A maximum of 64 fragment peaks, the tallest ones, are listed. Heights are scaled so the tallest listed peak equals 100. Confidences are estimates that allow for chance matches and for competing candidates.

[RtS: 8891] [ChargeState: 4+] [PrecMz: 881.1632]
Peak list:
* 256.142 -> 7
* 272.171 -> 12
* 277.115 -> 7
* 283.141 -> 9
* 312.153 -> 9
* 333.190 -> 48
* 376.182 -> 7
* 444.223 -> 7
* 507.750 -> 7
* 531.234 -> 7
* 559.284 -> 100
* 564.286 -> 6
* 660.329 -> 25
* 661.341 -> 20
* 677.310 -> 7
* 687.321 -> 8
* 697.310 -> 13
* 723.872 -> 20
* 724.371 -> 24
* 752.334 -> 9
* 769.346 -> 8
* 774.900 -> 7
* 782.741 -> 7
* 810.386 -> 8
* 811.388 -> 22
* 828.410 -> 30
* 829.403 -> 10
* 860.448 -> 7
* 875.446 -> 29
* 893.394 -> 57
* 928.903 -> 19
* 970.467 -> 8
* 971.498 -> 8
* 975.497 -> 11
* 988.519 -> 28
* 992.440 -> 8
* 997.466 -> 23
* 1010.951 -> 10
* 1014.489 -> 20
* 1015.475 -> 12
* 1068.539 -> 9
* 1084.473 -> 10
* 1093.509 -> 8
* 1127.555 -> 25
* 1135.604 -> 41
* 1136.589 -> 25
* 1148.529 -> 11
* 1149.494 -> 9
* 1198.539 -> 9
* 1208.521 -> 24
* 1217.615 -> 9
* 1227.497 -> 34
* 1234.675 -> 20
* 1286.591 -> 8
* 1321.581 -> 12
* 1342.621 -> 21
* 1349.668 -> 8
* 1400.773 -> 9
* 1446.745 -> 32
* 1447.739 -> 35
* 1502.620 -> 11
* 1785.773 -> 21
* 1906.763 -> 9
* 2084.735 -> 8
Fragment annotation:
333.190,y_2 +WK
559.284,y_4 +PE
660.329,y_5 +T
860.448,y_7 +SL
988.519,y_8 +Q
1148.529,y_9 +C[+57.0215]
1342.621,y_11 +GH
1502.620,y_12 +C[+57.0215]
1785.773,y_14 +PW
893.394,y_14^2+
928.903,y_15^2+ +A
828.410,b_8
1014.489,b_9 +W
1127.555,b_10 +I
444.223,y_3-H2O
971.498,y_8-NH3
697.310,b_7-H2O
810.386,b_8-H2O
811.388,b_8-NH3
997.466,b_9-NH3
277.115,EF internal
376.182,VEF internal
Peptide matches: {"EVVNSDALWIVEFYAPWC[+57.0215]GHC[+57.0215]QSLTPEWK": 0.90}
Modified residues: carbamidomethylation on C18 and carbamidomethylation on C21
Theoretical neutral mass: 3520.6220 Da
Matched intensity: 48%
Cleavages seen: 13 of 28
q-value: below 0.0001
Protein's organism: Mytilus edulis
Residues whose order the peaks leave open: E1-L8, V11-Y14, P16-W17, G19-H20, S23-L24, P26-E27, W28-K29

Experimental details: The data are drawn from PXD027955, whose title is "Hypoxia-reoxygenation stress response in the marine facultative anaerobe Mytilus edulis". Organism: Mytilus edulis. Recorded for this sample: material: digestive gland mitochondria; extract: phosphoprotein enrichment; treatment: normoxic control. Protein digestion was performed with trypsin. Measurements were performed with Q Exactive as the instrument.